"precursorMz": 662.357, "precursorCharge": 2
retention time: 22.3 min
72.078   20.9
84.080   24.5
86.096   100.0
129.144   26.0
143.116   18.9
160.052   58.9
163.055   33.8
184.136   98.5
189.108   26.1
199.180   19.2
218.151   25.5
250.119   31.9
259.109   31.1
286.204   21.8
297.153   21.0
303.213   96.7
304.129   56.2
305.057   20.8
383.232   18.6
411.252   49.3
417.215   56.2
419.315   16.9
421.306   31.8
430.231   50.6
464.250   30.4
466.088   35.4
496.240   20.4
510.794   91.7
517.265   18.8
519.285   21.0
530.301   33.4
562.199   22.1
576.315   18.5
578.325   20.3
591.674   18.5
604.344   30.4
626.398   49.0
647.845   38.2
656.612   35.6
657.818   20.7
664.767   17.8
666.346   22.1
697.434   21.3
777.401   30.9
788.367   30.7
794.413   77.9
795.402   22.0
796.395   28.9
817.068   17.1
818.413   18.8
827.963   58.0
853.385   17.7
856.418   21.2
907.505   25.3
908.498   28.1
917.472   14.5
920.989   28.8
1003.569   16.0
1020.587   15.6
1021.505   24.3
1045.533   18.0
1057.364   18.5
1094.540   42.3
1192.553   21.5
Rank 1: SCLLLQFTDKR
Confidence: 0.99
Formula: C58H98N16O17S | Share of listed intensity explained: 35% | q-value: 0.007 | Order not shown by the fragments: S1-L3, T8-D9, K10-R11
Peak identities:
* 84.080 = Imm-K-NH3
* 86.096 = Imm-L/I
* 163.055 = a(2)
* 303.213 = y(2)
* 304.129 = b(3)
* 417.215 = b(4)
* 510.794 = y(8)++
* 519.285 = y(4)
* 530.301 = b(5)
* 666.346 = y(5)
* 777.401 = y(6)-NH3
* 794.413 = y(6)
* 907.505 = y(7)
* 1003.569 = y(8)-NH3
* 1020.587 = y(8)
* 1021.505 = b(9)

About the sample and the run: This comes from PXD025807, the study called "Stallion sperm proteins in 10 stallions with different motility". Material from Equus caballus was analysed. Digest: trypsin. How were the ions fragmented? By CID.